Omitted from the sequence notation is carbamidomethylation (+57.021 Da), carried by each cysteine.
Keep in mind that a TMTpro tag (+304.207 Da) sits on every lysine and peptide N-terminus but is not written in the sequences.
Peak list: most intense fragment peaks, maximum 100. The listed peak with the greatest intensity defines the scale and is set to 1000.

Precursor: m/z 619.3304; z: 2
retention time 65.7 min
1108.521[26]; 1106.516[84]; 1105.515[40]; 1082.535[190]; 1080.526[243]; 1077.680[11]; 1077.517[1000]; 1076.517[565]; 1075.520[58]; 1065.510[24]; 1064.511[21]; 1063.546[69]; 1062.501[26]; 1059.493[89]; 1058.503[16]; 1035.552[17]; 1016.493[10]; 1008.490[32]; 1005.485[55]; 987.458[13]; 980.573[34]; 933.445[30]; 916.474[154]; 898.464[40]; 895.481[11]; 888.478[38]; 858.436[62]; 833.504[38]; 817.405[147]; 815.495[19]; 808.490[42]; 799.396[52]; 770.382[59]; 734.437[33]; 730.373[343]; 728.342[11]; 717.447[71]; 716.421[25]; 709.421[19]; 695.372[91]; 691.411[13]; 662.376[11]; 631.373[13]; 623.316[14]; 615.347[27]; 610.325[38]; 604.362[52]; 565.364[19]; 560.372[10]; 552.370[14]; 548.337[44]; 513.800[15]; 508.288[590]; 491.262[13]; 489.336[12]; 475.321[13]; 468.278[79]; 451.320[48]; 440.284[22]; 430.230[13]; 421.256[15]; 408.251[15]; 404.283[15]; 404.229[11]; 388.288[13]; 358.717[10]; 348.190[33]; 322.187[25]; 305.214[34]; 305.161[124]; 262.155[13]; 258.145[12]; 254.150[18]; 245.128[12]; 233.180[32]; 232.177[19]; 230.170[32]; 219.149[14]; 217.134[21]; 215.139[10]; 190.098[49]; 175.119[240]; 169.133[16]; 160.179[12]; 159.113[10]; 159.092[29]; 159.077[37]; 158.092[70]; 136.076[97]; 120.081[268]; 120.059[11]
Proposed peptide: YFDFVSR
Assignment confidence: outside chance, 30%
Other contenders: YDFFVSR, outside chance, 15%
The order of two neighbouring residues is in doubt.
Neutral mass: 1236.646 Da
Ion assignments, taking the likeliest candidate: imm(F) 120.081; imm(Y) 136.076; y1-NH3 158.092; y1 175.119; y2-NH3 245.128; y2 262.155; whole tag 305.214; a1 440.284; b1 468.278; y4-NH3 491.262; y4 508.288; parent-H2O²⁺ 610.325; b2 615.347; y5 623.316; b3 730.373; y6 770.382; a6 1035.552; b6 1063.546

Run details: The sample material stems from Mus musculus. Recorded for this sample: extract: streptavidin-enriched biotinylated proteins; fraction: fraction 8. Protease used: trypsin. The data were collected using HCD fragmentation.